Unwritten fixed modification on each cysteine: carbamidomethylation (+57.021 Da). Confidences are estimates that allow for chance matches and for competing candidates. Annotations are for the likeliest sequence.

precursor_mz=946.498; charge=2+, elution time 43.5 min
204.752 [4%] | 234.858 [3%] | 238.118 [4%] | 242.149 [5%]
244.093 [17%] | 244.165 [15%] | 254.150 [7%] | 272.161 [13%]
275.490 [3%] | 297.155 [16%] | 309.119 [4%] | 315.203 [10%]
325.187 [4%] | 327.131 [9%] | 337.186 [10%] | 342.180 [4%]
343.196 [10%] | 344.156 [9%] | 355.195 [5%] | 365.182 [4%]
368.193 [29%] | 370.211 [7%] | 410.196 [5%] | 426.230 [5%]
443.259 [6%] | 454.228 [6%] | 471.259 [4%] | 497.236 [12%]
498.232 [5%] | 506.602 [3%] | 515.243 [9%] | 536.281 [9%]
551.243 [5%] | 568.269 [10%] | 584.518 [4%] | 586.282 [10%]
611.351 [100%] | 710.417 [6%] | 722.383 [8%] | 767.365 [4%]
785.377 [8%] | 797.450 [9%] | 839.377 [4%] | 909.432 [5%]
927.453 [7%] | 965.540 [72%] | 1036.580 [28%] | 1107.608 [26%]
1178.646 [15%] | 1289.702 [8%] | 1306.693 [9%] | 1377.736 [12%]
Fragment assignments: 242.149 is internal-K[Acetyl]A, 244.093 is b2, 244.165 is y2, 254.150 is internal-TK[Acetyl]-H2O, 272.161 is internal-TK[Acetyl], 297.155 is internal-PAQ, 315.203 is y3, 325.187 is internal-TK[Acetyl]A-H2O, 327.131 is b3-H2O, 343.196 is internal-TK[Acetyl]A, 355.195 is internal-PASV, 368.193 is internal-PAQA, 370.211 is internal-K[Acetyl]AQ, 426.230 is y4-NH3, 443.259 is y4, 497.236 is b4-H2O, 515.243 is b4, 568.269 is b5-H2O, 586.282 is b5, 611.351 is y6, 710.417 is y7, 767.365 is b7-H2O, 785.377 is b7, 797.450 is y8, 839.377 is b8-NH3, 909.432 is b9-H2O, 927.453 is b9, 965.540 is y10, 1036.580 is y11, 1107.608 is y12, 1178.646 is y13, 1289.702 is y14-NH3, 1306.693 is y14, 1377.736 is y15
Best candidate: DQTK[Acetyl]AQAAAPASVPAQAPK
Match confidence: high
Modified residues: acetylation on K4; Calculated monoisotopic mass: 1890.9799 Da; Explained intensity: 85%; Protein match: Large ribosomal subunit protein eL29 (RPL29, P47914); Location: 131-149; Order not shown by the fragments: D1-Q2, T3-K4, P10-A11, P14-A15, P18-K19

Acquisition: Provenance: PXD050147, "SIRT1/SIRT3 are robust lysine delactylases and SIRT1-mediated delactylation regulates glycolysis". The sample was prepared from Homo sapiens. Enzyme: trypsin. MS2 spectra: HCD, acquired on Q Exactive HF.